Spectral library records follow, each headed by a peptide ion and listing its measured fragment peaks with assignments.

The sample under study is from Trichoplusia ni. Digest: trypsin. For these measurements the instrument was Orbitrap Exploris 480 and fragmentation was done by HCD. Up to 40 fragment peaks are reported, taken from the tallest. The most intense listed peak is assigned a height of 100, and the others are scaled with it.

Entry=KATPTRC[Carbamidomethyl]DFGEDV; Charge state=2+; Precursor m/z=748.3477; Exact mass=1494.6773
#ProductMz,rel. int.,Annotation
129.102,100,
129.108,9,
155.118,13,
182.128,9,b2-H2O
183.113,8,b2-NH3
185.128,13,
200.139,28,b2
233.113,20,y2
276.155,10,
301.187,27,b3
302.099,9,int GED
361.245,9,
420.207,24,
471.223,26,
489.232,10,
535.237,16,
603.263,9,
630.265,11,int PTRC[Carbamidomethyl]D
632.294,19,b11++
684.873,26,
689.806,15,b12++
690.310,32,
698.817,9,
699.313,11,
731.356,17,
739.339,12,parent-H2O++
739.841,17,parent-NH3++
740.412,9,
930.449,22,b8
1078.429,21,
1135.506,9,
1179.474,12,
1180.478,14,
1195.502,91,y10
1235.588,8,a11
1250.516,8,
1263.584,10,b11
1296.554,29,y11
1367.585,22,y12
1368.589,38,
$$$$
Estimated confidence: 99%

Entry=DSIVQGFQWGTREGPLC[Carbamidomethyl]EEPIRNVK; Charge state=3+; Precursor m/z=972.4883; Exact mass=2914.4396
#ProductMz,rel. int.,Annotation
147.113,4,y1
175.071,4,a2
185.165,4,
203.066,12,b2
228.134,8,int VQ
270.144,5,
288.155,6,a3
298.139,61,b3-H2O
316.150,48,b3
415.218,18,b4
726.462,15,y6
745.321,4,
828.748,12,
834.416,6,
848.940,6,y14++
855.507,7,y7
867.439,7,y22+++
899.462,7,y15++
927.977,27,y16++
944.485,9,
954.467,6,
955.454,4,
957.474,4,
1012.499,4,y17-NH3++
1021.015,27,y17++
1076.534,6,y18-NH3++
1085.046,24,y18++
1123.042,10,
1144.576,6,y9
1158.580,15,y19++
1178.088,5,y20-H2O++
1178.579,15,y20-NH3++
1187.090,100,y20++
1242.122,7,y21-H2O++
1242.610,30,y21-NH3++
1251.121,74,y21++
1283.134,5,
1292.145,4,y22-NH3++
1292.644,9,y22-NH3++ M+1
1300.656,43,y22++
$$$$
Estimated confidence: 99%

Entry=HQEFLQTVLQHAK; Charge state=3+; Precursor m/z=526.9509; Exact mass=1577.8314
#ProductMz,rel. int.,Annotation
120.081,51,F immonium
129.102,12,y1-H2O
130.086,8,y1-NH3
147.113,13,y1
155.093,10,
173.128,13,
209.103,21,int HA
212.103,8,
218.150,12,y2
242.150,8,int LQ
244.165,18,
248.114,7,b2-H2O
249.098,16,b2-NH3
257.624,14,
258.108,7,int QE
266.124,45,b2
328.163,9,b5++
355.209,48,y3
377.156,11,b3-H2O
379.209,15,int LQH
395.167,42,b3
405.176,10,int QEF
433.711,7,b7-H2O++
450.246,8,int LQHA
465.256,10,y4-H2O
466.238,13,y4-NH3
483.268,21,y4
514.241,15,a4
542.236,100,b4
596.352,73,y5
627.325,16,a5
655.320,68,b5
672.348,12,b11-H2O++
695.420,35,y6
783.379,24,b6
796.467,49,y7
808.370,9,
866.415,18,b7-H2O
884.426,10,b7
907.501,20,y8-NH3
$$$$
Estimated confidence: 99%

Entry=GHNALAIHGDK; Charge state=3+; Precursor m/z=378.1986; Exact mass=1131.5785
#ProductMz,rel. int.,Annotation
122.072,20,
129.102,21,y1-H2O
130.086,14,y1-NH3
136.076,100,
146.149,16,
147.113,23,y1
158.093,13,
167.093,30,a2
178.062,19,
186.086,14,
195.088,65,b2
228.614,18,y4++
249.161,27,
310.113,15,int HGD
319.162,29,y3
328.126,20,
345.197,17,
380.168,27,b4
422.261,46,
429.767,57,
438.212,18,y4-H2O
456.220,35,y4
477.304,21,
477.795,16,
486.309,49,
493.250,21,b5
529.252,16,
546.959,16,
564.289,25,b6
640.341,18,y6
690.769,15,
$$$$
Estimated confidence: 99%